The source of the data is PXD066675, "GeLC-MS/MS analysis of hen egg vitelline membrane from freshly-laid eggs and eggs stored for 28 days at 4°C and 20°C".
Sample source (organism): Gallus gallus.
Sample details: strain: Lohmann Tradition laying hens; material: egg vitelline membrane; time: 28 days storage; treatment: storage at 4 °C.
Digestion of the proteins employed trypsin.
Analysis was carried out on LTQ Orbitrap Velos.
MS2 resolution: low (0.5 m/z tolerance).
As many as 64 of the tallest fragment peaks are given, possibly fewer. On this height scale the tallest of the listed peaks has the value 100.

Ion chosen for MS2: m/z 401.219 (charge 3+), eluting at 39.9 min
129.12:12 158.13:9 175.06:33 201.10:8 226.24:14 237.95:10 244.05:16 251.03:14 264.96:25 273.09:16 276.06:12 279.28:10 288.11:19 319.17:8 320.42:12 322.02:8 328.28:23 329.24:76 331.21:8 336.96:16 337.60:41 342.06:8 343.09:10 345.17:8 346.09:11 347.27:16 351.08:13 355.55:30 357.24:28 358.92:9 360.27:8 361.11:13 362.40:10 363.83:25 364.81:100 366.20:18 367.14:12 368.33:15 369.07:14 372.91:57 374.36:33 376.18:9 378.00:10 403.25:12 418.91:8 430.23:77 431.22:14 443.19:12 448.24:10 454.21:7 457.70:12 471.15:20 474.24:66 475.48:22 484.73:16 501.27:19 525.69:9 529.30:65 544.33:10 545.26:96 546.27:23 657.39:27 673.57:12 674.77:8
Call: EANQTLGDLLK
Reliability: 0.55
Precursor neutral mass: 1200.635 Da
Marked peaks:
129.12 12 n/a
158.13 9 n/a
175.06 33 n/a
201.10 8 b_2
226.24 14 n/a
237.95 10 n/a
244.05 16 n/a
251.03 14 n/a
264.96 25 n/a
273.09 16 y_5²⁺ or b_5²⁺
276.06 12 n/a
279.28 10 n/a
288.11 19 n/a
319.17 8 n/a
320.42 12 n/a
322.02 8 n/a
328.28 23 n/a
329.24 76 b_6²⁺
331.21 8 n/a
336.96 16 n/a
337.60 41 n/a
342.06 8 n/a
343.09 10 n/a
345.17 8 n/a
346.09 11 n/a
347.27 16 n/a
351.08 13 n/a
355.55 30 n/a
357.24 28 n/a
358.92 9 n/a
360.27 8 n/a
361.11 13 n/a
362.40 10 n/a
363.83 25 n/a
364.81 100 n/a
366.20 18 n/a
367.14 12 n/a
368.33 15 n/a
369.07 14 n/a
372.91 57 n/a
374.36 33 n/a
376.18 9 n/a
378.00 10 n/a
403.25 12 n/a
418.91 8 n/a
430.23 77 n/a
431.22 14 n/a
443.19 12 b_4
448.24 10 n/a
454.21 7 n/a
457.70 12 n/a
471.15 20 n/a
474.24 66 n/a
475.48 22 n/a
484.73 16 n/a
501.27 19 y_9²⁺
525.69 9 n/a
529.30 65 n/a
544.33 10 b_5
545.26 96 y_5
546.27 23 y_5 M+1
657.39 27 b_6
673.57 12 n/a
674.77 8 n/a